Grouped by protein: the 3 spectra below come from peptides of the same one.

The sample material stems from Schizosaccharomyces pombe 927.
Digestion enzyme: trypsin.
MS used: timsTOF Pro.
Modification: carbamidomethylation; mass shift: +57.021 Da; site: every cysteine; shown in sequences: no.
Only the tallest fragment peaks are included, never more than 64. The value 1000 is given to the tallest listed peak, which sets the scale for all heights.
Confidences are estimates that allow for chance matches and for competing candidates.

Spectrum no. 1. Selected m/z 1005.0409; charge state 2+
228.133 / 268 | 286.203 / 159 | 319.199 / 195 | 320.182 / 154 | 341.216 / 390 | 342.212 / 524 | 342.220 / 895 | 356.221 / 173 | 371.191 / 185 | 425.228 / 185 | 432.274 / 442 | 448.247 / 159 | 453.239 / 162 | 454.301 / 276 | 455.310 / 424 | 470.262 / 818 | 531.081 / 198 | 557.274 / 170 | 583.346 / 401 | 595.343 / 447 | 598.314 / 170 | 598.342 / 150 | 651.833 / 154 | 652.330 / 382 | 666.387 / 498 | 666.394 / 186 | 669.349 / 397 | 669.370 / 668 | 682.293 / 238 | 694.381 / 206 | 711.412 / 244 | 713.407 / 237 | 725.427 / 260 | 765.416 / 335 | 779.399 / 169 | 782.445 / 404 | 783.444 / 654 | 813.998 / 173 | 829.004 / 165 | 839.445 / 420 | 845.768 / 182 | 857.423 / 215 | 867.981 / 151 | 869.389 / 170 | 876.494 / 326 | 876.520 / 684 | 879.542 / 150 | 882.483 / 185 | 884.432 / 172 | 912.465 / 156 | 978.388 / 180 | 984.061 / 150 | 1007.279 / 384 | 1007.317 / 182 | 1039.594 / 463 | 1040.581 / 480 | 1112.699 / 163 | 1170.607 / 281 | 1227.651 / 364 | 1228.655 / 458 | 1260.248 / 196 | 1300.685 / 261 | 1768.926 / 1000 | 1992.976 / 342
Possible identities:
1. INILEQAGMYPIAYLTAK	near certain
Annotated peaks:
228.133 / 268 = b2 | 286.203 / 159 = ? | 319.199 / 195 = y3 | 320.182 / 154 = ? | 341.216 / 390 = b3 | 342.212 / 524 = ? | 342.220 / 895 = ? | 356.221 / 173 = int. ILE | 371.191 / 185 = int. LEQ | 425.228 / 185 = ? | 432.274 / 442 = y4 | 448.247 / 159 = ? | 453.239 / 162 = ? | 454.301 / 276 = b4 | 455.310 / 424 = ? | 470.262 / 818 = int. NILE | 531.081 / 198 = ? | 557.274 / 170 = ? | 583.346 / 401 = b5 | 595.343 / 447 = y5 | 598.314 / 170 = ? | 598.342 / 150 = ? | 651.833 / 154 = ? | 652.330 / 382 = ? | 666.387 / 498 = y6 | 666.394 / 186 = ? | 669.349 / 397 = ? | 669.370 / 668 = ? | 682.293 / 238 = ? | 694.381 / 206 = b6-17 | 711.412 / 244 = b6 | 713.407 / 237 = ? | 725.427 / 260 = ? | 765.416 / 335 = b7-17 | 779.399 / 169 = ? | 782.445 / 404 = b7 | 783.444 / 654 = ? | 813.998 / 173 = ? | 829.004 / 165 = ? | 839.445 / 420 = ? | 845.768 / 182 = ? | 857.423 / 215 = ? | 867.981 / 151 = ? | 869.389 / 170 = ? | 876.494 / 326 = ? | 876.520 / 684 = y8 | 879.542 / 150 = ? | 882.483 / 185 = y16-18^2 | 884.432 / 172 = ? | 912.465 / 156 = ? | 978.388 / 180 = ? | 984.061 / 150 = ? | 1007.279 / 384 = ? | 1007.317 / 182 = ? | 1039.594 / 463 = y9 | 1040.581 / 480 = ? | 1112.699 / 163 = ? | 1170.607 / 281 = y10 | 1227.651 / 364 = y11 | 1228.655 / 458 = y11 M+1 | 1260.248 / 196 = ? | 1300.685 / 261 = ? | 1768.926 / 1000 = ? | 1992.976 / 342 = ?

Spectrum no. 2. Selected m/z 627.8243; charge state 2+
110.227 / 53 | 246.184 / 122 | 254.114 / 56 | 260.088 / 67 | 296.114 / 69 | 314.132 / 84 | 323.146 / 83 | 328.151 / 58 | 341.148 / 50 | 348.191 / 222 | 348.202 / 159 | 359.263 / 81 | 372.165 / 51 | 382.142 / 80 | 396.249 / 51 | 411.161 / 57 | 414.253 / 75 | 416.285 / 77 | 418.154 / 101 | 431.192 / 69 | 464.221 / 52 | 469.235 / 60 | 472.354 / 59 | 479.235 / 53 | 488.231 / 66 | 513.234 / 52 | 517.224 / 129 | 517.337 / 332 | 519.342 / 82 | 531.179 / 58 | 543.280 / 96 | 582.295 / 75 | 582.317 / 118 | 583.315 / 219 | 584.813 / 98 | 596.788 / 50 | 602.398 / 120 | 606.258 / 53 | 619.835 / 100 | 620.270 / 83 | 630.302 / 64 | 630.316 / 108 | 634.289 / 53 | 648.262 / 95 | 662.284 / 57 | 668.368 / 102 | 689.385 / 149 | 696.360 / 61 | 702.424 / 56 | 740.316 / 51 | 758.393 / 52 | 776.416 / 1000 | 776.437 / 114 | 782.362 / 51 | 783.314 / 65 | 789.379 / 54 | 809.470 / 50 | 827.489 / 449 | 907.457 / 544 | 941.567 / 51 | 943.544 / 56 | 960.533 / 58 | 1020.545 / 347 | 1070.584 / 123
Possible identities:
1. YALMSGDTGVIK	near certain
Annotated peaks:
110.227 / 53 = ? | 246.184 / 122 = ? | 254.114 / 56 = ? | 260.088 / 67 = int. SGD | 296.114 / 69 = ? | 314.132 / 84 = ? | 323.146 / 83 = ? | 328.151 / 58 = ? | 341.148 / 50 = ? | 348.191 / 222 = b3 | 348.202 / 159 = ? | 359.263 / 81 = y3 | 372.165 / 51 = ? | 382.142 / 80 = ? | 396.249 / 51 = ? | 411.161 / 57 = ? | 414.253 / 75 = ? | 416.285 / 77 = y4 | 418.154 / 101 = ? | 431.192 / 69 = ? | 464.221 / 52 = ? | 469.235 / 60 = ? | 472.354 / 59 = ? | 479.235 / 53 = b4 | 488.231 / 66 = ? | 513.234 / 52 = ? | 517.224 / 129 = ? | 517.337 / 332 = y5 | 519.342 / 82 = ? | 531.179 / 58 = ? | 543.280 / 96 = ? | 582.295 / 75 = ? | 582.317 / 118 = ? | 583.315 / 219 = ? | 584.813 / 98 = ? | 596.788 / 50 = ? | 602.398 / 120 = ? | 606.258 / 53 = ? | 619.835 / 100 = ? | 620.270 / 83 = ? | 630.302 / 64 = ? | 630.316 / 108 = ? | 634.289 / 53 = ? | 648.262 / 95 = ? | 662.284 / 57 = ? | 668.368 / 102 = ? | 689.385 / 149 = y7 | 696.360 / 61 = ? | 702.424 / 56 = ? | 740.316 / 51 = ? | 758.393 / 52 = y8-18 | 776.416 / 1000 = y8 | 776.437 / 114 = ? | 782.362 / 51 = ? | 783.314 / 65 = ? | 789.379 / 54 = ? | 809.470 / 50 = ? | 827.489 / 449 = ? | 907.457 / 544 = y9 | 941.567 / 51 = ? | 943.544 / 56 = ? | 960.533 / 58 = ? | 1020.545 / 347 = y10 | 1070.584 / 123 = ?

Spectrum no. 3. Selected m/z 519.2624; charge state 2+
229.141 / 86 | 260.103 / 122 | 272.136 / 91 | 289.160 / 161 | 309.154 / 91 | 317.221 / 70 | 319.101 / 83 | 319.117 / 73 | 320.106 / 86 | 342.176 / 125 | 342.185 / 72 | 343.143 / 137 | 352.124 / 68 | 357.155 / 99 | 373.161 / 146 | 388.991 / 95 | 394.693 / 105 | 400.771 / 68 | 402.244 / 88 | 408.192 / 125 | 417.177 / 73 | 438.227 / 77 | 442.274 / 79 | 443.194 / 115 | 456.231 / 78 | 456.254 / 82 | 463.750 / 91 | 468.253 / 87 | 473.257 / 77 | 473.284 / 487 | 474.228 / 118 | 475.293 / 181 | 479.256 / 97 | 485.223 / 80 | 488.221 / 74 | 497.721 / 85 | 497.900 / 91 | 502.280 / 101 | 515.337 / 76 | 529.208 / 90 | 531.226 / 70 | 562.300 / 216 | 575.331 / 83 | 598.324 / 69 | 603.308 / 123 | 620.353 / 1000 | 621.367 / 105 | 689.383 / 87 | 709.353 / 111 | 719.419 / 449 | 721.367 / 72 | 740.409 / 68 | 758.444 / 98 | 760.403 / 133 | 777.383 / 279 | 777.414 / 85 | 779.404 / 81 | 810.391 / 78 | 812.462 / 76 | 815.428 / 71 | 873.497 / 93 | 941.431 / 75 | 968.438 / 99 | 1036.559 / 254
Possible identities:
1. GNM(ox)VFALNR	near certain
Annotated peaks:
229.141 / 86 = ? | 260.103 / 122 = ? | 272.136 / 91 = y2-17 | 289.160 / 161 = y2 | 309.154 / 91 = ? | 317.221 / 70 = ? | 319.101 / 83 = ? | 319.117 / 73 = ? | 320.106 / 86 = ? | 342.176 / 125 = ? | 342.185 / 72 = ? | 343.143 / 137 = ? | 352.124 / 68 = ? | 357.155 / 99 = ? | 373.161 / 146 = ? | 388.991 / 95 = ? | 394.693 / 105 = ? | 400.771 / 68 = ? | 402.244 / 88 = y3 | 408.192 / 125 = ? | 417.177 / 73 = ? | 438.227 / 77 = ? | 442.274 / 79 = ? | 443.194 / 115 = ? | 456.231 / 78 = ? | 456.254 / 82 = y4-17 | 463.750 / 91 = ? | 468.253 / 87 = ? | 473.257 / 77 = ? | 473.284 / 487 = y4 | 474.228 / 118 = ? | 475.293 / 181 = ? | 479.256 / 97 = ? | 485.223 / 80 = ? | 488.221 / 74 = ? | 497.721 / 85 = ? | 497.900 / 91 = ? | 502.280 / 101 = ? | 515.337 / 76 = ? | 529.208 / 90 = ? | 531.226 / 70 = ? | 562.300 / 216 = ? | 575.331 / 83 = ? | 598.324 / 69 = ? | 603.308 / 123 = ? | 620.353 / 1000 = y5 | 621.367 / 105 = ? | 689.383 / 87 = ? | 709.353 / 111 = ? | 719.419 / 449 = y6 | 721.367 / 72 = ? | 740.409 / 68 = ? | 758.444 / 98 = ? | 760.403 / 133 = ? | 777.383 / 279 = ? | 777.414 / 85 = ? | 779.404 / 81 = ? | 810.391 / 78 = ? | 812.462 / 76 = ? | 815.428 / 71 = ? | 873.497 / 93 = ? | 941.431 / 75 = ? | 968.438 / 99 = ? | 1036.559 / 254 = ?

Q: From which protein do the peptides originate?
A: Putative coatomer subunit alpha (SPBPJ4664.04, Q96WV5).

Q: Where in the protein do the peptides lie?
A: YALMSGDTGVIK (558-569), GNMVFALNR (582-590), INILEQAGMYPIAYLTAK (753-770).

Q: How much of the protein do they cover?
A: Covered: 39 of 1207 residues = 3%.